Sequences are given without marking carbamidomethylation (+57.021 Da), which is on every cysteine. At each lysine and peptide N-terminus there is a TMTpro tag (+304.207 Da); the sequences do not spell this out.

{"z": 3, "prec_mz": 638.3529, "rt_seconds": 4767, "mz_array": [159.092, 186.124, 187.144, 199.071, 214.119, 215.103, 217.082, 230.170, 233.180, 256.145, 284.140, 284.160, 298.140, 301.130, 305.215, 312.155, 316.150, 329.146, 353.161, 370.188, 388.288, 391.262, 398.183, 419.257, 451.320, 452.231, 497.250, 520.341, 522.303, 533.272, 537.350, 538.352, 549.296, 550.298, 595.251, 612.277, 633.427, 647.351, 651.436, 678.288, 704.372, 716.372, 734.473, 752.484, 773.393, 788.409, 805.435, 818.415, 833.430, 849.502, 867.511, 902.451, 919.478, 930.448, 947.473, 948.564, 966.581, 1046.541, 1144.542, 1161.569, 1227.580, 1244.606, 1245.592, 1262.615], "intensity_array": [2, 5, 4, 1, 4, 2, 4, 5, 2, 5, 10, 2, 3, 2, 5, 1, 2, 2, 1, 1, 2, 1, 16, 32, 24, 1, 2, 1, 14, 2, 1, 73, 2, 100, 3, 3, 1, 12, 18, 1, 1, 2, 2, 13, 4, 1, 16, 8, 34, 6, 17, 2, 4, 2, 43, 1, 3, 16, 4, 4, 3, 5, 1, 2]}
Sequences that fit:
1. NMPWNVDTLSK	0.99
Monoisotopic mass: 1912.0374 Da
Mass error: -0.3 ppm
Intensity explained: 92%
Source protein: Hsp90 co-chaperone Cdc37 (Cdc37, Q63692)
Protein's organism: Rattus norvegicus
Peak labels:
  451.320 y1
  538.352 y2
  651.436 y3
  752.484 y4
  867.511 y5
  966.581 y6
  419.257 b1
  550.298 b2
  647.351 b3
  833.430 b4
  947.473 b5
  1046.541 b6
  1161.569 b7
  1262.615 b8
  520.341 y2-H2O
  633.427 y3-H2O
  734.473 y4-H2O
  849.502 y5-H2O
  948.564 y6-H2O
  533.272 b2-NH3
  930.448 b5-NH3
  1144.542 b7-NH3
  1244.606 b8-H2O
  1245.592 b8-NH3
  391.262 a1
  522.303 a2
  805.435 a4
  919.478 a5
  186.124 int NV-CO
  199.071 int DT-H2O
  214.119 int NV
  215.103 int VD
  217.082 int DT
  256.145 int PW-CO
  284.140 int PW
  298.140 int VDT-H2O
  301.130 int WN
  316.150 int VDT
  329.146 int NVD
  398.183 int PWN
  497.250 int PWNV
  612.277 int PWNVD
  159.092 Imm-W
  305.215 cleaved tag

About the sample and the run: Species of origin: Rattus norvegicus. The sample: material: hippocampus; time: young adult (8 weeks old at start); tmt mix: ethanol gavage and water gavage rats; fraction: 11. Digestion enzyme: trypsin. Instrument = Q Exactive HF.